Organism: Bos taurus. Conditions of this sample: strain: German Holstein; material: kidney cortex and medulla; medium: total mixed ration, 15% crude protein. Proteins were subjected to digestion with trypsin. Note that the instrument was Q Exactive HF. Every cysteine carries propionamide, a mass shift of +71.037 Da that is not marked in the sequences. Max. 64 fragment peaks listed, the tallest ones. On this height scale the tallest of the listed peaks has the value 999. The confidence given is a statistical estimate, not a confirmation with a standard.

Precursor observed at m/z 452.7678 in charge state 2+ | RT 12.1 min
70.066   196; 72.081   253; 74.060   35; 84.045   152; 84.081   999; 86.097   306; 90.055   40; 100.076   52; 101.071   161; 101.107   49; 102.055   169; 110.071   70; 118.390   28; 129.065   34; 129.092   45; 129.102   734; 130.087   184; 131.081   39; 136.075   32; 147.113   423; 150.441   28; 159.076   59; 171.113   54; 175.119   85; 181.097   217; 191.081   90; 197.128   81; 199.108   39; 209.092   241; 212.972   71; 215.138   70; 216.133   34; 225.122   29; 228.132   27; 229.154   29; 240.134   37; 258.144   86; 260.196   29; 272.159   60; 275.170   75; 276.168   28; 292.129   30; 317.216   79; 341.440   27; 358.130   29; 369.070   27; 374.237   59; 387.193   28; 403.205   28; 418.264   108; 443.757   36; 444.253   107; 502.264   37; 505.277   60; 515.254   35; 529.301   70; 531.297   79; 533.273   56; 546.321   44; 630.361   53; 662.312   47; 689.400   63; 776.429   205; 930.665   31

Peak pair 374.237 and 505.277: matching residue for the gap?
Observed 131.040, residue mass 131.040, matched to methionine (M).

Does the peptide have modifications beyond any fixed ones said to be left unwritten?
None to report.

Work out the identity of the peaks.
immonium V = 72.081 | immonium Q-NH3 = 84.045 | immonium K-NH3 = 84.081 | immonium L/I = 86.097 | immonium Q = 101.071 | a1 = 101.107 | y1-H2O = 129.102 | y1-NH3 = 130.087 | y1 = 147.113 | b2-NH3 = 199.108 | b2 = 216.133 | y2-NH3 = 258.144 | int(SAI) = 272.159 | y2 = 275.170 | y3 = 374.237 | p-H2O++ = 443.757 | p-NH3++ = 444.253 | y4 = 505.277 | b5 = 531.297 | b6 = 630.361 | y6 = 689.400 | y7 = 776.429

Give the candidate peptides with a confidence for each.
- KSAIMVQK [99%]

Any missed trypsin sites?
The chain stayed uncut after K1, which makes 1.